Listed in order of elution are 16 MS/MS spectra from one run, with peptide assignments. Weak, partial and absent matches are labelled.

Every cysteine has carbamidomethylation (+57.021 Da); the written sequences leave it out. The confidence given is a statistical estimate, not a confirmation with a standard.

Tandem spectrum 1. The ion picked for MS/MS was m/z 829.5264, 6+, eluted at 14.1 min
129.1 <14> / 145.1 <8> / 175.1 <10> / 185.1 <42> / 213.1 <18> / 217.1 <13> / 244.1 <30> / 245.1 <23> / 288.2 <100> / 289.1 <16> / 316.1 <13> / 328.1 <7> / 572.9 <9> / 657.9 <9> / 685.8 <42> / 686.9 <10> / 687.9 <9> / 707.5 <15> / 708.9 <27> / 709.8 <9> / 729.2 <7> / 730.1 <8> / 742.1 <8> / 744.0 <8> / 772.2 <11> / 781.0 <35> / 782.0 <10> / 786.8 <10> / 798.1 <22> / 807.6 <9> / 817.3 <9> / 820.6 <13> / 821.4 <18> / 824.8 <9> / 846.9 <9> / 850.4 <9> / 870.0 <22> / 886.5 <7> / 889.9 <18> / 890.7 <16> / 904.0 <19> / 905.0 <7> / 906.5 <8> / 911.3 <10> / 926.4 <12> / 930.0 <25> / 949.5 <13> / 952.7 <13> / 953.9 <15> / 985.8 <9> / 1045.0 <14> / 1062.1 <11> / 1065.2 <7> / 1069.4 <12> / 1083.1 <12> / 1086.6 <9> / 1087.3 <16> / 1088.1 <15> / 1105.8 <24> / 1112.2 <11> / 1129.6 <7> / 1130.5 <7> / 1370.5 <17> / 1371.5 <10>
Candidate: no confident match

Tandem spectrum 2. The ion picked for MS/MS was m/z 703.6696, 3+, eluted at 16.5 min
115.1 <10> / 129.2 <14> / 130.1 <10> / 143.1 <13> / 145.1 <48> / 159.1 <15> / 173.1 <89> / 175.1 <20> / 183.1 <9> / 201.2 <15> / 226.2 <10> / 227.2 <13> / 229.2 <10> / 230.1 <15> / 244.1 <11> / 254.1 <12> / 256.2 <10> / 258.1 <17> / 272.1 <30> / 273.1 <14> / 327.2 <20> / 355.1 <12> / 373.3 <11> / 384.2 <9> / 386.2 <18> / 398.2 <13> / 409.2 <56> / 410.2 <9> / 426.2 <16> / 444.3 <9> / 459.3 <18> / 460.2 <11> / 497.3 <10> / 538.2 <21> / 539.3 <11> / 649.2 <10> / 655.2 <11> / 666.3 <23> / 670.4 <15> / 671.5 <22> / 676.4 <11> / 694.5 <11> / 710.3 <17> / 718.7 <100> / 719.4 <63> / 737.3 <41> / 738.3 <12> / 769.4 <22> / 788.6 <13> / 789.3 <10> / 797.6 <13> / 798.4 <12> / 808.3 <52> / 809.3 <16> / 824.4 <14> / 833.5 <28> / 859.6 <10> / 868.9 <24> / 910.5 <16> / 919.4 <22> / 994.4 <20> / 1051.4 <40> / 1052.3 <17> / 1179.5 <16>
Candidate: not identified

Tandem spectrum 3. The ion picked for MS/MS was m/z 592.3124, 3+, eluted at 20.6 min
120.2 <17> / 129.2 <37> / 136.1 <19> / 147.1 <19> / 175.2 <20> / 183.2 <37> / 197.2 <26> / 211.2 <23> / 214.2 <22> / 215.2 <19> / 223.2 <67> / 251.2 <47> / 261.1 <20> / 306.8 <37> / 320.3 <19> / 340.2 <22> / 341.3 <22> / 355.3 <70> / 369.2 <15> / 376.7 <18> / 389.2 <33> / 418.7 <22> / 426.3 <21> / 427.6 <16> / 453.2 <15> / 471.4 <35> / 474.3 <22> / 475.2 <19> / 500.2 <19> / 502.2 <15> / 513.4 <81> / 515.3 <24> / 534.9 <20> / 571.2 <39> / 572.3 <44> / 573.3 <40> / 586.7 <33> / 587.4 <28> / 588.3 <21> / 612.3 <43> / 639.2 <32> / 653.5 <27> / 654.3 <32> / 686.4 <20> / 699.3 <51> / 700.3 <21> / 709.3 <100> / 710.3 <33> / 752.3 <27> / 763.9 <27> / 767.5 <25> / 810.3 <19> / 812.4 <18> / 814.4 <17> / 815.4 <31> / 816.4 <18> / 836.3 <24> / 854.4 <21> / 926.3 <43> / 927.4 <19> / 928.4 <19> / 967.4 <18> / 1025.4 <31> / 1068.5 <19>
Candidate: no peptide assigned

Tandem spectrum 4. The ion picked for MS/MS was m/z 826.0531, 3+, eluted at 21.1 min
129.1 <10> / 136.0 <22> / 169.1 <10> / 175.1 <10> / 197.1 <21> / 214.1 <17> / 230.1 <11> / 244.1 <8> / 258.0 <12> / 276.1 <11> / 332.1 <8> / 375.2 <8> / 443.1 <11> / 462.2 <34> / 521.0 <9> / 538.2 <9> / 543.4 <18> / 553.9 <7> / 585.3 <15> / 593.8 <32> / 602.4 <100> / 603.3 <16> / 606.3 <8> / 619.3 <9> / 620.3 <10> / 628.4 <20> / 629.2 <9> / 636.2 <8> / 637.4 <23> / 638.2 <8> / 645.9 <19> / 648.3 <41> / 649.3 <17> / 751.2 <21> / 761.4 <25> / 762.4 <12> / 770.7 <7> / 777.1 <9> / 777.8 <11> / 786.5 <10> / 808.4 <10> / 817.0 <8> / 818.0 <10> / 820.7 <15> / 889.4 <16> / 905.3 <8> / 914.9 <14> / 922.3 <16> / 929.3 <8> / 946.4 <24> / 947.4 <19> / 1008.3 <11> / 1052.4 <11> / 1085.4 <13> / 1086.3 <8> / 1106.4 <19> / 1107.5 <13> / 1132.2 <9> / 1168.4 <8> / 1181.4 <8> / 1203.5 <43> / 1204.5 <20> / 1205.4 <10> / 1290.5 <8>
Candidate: GRPPNNNGNYTSPCGQLWSVTR as its M+1 isotope (prob. 90%)
Matched intensity: 51%
Residues whose order the peaks leave open: G1-R2, P3-N6, N7-N9, Y10-T11
Peak annotations: 602.4 [y10++], 1203.5 [y10], 648.3 [y5], 462.2 [y4], 761.4 [y6], 946.4 [y8], 136.0 [imm Y], 1204.5 [y10 isotope], 1106.4 [y9], 645.9 [y11++], 214.1 [b2], 649.3 [y5 isotope], 889.4 [y7], 1107.5 [y9 isotope], 258.0 [y2-H2O], 762.4 [y6 isotope], 777.8 [y13++], 276.1 [y2], 175.1 [y1], 1290.5 [y11], 636.2 [b6], 375.2 [y3], 905.3 [b17-H2O++], 553.9 [y9++]

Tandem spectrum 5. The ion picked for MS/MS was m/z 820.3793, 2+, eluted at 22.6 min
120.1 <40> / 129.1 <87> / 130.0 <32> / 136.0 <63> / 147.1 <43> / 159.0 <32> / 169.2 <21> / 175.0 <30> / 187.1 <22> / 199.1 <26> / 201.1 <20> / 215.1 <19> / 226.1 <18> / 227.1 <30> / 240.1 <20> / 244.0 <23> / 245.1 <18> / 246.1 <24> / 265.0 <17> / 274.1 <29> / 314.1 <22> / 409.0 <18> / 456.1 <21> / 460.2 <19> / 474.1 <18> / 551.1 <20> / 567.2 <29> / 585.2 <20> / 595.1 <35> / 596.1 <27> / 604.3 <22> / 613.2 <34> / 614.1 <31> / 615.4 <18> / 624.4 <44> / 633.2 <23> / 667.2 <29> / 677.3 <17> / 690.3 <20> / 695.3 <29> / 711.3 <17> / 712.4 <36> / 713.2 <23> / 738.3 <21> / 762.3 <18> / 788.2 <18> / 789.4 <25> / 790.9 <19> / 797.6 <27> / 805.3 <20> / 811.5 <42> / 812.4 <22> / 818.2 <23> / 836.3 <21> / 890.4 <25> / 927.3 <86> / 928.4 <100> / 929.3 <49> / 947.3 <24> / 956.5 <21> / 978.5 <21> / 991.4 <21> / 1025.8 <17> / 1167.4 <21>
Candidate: unidentified

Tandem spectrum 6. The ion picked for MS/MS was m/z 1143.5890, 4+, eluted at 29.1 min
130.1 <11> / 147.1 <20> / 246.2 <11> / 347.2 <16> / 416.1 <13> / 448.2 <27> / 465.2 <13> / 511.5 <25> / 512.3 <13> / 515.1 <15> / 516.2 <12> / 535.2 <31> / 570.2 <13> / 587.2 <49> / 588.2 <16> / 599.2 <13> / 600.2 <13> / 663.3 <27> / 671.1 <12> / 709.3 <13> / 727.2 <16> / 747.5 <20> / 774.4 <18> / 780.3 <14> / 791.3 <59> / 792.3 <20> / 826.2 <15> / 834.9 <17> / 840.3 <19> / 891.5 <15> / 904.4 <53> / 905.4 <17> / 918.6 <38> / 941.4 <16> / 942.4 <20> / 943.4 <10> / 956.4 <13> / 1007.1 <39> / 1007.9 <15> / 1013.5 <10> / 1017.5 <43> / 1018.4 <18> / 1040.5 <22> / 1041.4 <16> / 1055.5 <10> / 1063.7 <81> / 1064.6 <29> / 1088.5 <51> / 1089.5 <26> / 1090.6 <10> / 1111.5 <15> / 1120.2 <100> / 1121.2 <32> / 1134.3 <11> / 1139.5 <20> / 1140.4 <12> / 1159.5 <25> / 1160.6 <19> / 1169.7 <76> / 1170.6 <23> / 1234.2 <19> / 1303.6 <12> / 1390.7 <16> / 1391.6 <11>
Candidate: none found

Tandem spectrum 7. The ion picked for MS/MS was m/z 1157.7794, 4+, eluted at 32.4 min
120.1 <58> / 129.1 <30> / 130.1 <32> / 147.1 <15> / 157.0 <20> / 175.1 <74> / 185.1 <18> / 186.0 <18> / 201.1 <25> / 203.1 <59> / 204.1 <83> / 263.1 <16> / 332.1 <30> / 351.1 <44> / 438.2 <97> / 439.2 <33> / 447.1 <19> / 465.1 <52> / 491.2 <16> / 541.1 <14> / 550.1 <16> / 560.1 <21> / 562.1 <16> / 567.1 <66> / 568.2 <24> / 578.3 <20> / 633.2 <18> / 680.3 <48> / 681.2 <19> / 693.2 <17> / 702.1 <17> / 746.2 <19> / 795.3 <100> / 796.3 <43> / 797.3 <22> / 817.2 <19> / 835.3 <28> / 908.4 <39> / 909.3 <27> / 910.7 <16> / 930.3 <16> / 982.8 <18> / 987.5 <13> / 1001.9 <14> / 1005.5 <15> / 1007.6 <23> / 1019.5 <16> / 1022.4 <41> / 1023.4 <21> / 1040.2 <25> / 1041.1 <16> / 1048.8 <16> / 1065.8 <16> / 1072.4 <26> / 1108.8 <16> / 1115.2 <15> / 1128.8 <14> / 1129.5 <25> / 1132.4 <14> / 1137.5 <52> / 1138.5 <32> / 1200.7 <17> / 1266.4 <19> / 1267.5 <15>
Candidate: not identified

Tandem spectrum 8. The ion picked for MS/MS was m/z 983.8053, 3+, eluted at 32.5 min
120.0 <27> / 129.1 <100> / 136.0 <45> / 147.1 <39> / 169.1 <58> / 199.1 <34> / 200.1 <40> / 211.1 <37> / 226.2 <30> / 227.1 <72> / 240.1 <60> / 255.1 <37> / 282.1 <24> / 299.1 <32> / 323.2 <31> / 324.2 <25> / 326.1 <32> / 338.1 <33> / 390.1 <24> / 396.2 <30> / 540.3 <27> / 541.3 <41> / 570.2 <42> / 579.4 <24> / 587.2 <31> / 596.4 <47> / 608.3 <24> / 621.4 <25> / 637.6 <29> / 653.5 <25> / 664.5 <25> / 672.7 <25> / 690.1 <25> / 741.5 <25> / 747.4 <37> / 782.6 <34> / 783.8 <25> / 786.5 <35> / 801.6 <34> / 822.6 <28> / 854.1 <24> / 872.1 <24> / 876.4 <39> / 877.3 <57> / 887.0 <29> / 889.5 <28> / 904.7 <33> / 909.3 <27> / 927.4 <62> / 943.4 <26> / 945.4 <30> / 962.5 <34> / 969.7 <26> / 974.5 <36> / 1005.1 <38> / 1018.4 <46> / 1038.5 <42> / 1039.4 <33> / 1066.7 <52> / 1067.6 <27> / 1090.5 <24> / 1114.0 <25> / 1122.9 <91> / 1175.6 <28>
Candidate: no peptide assigned

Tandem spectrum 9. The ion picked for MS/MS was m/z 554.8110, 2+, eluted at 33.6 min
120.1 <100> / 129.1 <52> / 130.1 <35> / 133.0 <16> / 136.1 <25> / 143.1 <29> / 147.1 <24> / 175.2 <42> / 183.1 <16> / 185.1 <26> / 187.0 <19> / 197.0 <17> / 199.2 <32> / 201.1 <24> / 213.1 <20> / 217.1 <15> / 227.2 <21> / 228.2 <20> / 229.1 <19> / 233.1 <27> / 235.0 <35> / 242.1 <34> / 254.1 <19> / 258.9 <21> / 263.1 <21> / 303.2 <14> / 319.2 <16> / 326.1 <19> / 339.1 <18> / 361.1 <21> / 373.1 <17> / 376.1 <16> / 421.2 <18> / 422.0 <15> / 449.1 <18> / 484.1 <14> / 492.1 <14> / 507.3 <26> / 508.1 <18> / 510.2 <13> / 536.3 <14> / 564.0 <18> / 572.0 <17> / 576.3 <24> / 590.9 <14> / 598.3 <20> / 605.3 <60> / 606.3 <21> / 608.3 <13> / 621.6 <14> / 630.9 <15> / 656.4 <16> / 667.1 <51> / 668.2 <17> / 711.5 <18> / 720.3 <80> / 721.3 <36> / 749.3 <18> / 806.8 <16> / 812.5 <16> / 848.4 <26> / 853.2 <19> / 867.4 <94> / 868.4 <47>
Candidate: AGLFDALFVR (prob. 85%)
Matched intensity: 38%
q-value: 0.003
Residues whose order the peaks leave open: A1-G2, A6-L7, F8-V9
Peak annotations: 120.1 [imm F], 867.4 [y7], 720.3 [y6], 605.3 [y5], 129.1 [b2], 868.4 [y7 isotope], 175.2 [y1], 721.3 [y6 isotope], 242.1 [b3], 361.1 [a4], 606.3 [y5 isotope], 421.2 [y3], 303.2 [y5++]

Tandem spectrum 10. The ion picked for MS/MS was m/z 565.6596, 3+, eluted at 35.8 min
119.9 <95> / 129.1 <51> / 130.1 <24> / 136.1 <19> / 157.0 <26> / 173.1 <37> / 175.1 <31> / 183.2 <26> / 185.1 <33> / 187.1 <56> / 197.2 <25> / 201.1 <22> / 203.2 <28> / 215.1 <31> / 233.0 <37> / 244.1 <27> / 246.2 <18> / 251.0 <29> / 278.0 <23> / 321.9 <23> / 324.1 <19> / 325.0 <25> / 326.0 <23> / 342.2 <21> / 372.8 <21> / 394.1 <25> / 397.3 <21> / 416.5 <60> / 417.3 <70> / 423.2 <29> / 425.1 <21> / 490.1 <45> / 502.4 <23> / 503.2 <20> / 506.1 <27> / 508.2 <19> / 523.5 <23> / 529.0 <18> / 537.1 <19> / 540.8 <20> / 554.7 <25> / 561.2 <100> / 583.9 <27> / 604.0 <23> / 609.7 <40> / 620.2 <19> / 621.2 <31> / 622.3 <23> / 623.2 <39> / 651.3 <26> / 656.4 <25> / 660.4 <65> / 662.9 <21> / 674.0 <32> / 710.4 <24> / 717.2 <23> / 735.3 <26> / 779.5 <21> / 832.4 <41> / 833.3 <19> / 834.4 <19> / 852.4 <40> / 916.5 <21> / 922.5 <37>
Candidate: LPIVNQAGELVAMIAR (prob. 98%)
Matched intensity: 19%
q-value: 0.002
Residues whose order the peaks leave open: L1-V4, N5-G8, M13-I14
Peak annotations: 561.2 [y5], 660.4 [y6], 490.1 [y4], 922.5 [b9], 175.1 [y1], 423.2 [b4], 183.2 [a2], 397.3 [b8++], 246.2 [y2]

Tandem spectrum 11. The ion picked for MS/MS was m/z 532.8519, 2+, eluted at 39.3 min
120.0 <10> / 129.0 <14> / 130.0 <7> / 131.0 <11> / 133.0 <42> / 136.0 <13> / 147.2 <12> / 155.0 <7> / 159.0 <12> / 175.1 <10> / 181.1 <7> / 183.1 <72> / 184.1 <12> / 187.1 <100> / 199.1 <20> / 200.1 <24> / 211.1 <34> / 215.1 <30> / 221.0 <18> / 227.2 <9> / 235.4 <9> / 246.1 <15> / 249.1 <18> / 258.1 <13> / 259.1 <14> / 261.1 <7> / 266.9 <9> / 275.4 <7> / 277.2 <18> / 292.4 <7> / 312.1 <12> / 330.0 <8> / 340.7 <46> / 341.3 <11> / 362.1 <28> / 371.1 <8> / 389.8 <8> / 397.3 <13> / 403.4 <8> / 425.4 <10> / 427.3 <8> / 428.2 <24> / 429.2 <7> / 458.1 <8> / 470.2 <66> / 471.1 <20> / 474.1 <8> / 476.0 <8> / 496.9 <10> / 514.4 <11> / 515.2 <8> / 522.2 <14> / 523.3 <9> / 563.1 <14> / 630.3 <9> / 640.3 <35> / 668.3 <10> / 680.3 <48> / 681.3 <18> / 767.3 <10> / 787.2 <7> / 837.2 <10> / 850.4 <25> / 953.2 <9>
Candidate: not identified

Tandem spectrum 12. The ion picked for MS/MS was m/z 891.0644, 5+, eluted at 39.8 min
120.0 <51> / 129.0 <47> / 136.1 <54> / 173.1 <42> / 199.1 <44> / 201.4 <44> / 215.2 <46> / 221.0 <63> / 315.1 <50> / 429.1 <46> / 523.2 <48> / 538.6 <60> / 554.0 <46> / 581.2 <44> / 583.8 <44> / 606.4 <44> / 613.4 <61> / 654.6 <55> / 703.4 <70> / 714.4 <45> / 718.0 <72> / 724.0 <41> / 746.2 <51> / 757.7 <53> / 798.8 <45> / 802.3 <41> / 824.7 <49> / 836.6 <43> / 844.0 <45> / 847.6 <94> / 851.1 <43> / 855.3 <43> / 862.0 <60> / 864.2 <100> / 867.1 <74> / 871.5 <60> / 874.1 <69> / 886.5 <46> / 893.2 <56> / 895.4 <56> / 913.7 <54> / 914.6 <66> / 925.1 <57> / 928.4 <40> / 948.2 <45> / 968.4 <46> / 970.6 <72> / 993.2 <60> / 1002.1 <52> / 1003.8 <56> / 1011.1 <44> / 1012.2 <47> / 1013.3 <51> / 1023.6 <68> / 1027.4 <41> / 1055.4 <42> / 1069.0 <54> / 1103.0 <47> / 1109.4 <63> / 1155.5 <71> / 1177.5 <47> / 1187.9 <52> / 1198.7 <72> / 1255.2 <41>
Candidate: not identified

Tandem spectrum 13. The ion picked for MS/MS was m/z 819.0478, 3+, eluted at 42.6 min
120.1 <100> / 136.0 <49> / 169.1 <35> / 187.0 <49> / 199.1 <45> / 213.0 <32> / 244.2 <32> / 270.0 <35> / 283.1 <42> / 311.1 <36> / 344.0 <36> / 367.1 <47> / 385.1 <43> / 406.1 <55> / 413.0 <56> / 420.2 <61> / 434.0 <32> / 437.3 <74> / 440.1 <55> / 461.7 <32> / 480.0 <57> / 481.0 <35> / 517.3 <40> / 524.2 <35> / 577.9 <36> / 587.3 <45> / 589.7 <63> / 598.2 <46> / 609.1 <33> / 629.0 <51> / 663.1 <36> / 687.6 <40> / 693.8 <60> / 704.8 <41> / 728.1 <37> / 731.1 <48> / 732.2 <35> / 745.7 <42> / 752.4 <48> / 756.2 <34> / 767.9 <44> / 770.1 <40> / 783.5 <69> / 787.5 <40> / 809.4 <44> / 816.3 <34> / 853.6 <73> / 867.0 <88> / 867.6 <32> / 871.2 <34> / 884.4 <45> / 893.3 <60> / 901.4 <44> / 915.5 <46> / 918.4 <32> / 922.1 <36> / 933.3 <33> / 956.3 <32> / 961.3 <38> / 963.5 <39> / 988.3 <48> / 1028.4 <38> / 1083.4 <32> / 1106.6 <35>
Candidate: unidentified

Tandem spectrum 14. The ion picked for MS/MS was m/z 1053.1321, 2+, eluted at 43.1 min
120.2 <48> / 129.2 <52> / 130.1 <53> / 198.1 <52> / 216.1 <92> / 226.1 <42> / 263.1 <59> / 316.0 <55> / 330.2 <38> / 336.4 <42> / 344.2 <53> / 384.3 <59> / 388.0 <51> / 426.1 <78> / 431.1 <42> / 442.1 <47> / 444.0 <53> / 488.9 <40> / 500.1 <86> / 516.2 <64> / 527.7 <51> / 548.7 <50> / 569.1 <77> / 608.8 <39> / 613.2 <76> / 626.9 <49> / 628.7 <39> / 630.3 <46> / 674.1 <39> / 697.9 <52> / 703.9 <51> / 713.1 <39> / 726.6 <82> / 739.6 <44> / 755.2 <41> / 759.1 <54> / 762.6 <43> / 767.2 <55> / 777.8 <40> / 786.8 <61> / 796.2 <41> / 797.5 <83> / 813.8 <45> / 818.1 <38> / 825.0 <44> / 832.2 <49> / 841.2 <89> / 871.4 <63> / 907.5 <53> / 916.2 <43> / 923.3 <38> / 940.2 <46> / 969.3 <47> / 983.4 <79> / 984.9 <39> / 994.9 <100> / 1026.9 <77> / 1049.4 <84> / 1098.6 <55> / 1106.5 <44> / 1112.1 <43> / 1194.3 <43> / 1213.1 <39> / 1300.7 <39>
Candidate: LSQLQVEAARLGILPVGRGK (prob. 55%)
Peak annotations: 613.2 [y6], 516.2 [y5], 442.1 [b4]

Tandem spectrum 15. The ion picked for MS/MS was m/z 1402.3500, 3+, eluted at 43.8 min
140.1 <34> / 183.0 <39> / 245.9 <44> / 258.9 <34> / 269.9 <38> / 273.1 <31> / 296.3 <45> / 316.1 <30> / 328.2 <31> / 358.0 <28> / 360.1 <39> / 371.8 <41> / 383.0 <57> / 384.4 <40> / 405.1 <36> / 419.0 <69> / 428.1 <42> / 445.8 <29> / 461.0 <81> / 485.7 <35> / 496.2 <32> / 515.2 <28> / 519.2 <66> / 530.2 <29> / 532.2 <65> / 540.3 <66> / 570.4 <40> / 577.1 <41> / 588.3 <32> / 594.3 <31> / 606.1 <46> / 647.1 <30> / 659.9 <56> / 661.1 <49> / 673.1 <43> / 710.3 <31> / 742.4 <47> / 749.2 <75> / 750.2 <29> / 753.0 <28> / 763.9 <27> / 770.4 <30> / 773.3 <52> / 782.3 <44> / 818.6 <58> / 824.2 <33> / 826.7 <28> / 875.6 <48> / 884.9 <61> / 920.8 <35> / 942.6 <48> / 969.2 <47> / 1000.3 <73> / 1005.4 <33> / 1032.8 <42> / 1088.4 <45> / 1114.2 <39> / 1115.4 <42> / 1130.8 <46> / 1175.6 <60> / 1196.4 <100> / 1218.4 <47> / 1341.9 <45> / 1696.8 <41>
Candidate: no confident match

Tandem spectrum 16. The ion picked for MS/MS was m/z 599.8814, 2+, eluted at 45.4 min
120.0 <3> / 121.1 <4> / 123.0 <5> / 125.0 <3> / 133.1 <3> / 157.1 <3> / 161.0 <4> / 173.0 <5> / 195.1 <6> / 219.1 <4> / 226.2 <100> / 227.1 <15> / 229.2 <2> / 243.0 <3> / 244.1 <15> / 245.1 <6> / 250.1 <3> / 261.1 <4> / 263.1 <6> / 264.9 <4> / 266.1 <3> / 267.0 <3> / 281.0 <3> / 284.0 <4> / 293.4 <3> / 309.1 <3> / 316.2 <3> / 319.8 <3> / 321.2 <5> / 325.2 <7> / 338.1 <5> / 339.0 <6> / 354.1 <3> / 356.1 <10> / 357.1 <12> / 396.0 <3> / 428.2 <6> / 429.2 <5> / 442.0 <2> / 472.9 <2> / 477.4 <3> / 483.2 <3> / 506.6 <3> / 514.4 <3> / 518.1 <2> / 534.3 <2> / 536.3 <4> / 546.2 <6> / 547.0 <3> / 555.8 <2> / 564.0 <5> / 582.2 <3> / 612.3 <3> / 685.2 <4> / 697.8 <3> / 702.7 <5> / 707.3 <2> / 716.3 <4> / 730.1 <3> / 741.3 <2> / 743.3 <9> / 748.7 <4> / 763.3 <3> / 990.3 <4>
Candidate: not identified

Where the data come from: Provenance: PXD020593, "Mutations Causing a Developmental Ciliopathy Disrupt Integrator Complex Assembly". The study's record names Drosophila melanogaster and Homo sapiens. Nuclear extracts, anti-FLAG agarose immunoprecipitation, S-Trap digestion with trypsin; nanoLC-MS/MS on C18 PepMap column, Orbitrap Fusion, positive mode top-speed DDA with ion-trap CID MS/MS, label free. Sample conditions: strain: S2. Proteins were digested with trypsin. The instrument used was Orbitrap Fusion. Fragment m/z values are accurate only to about 0.5.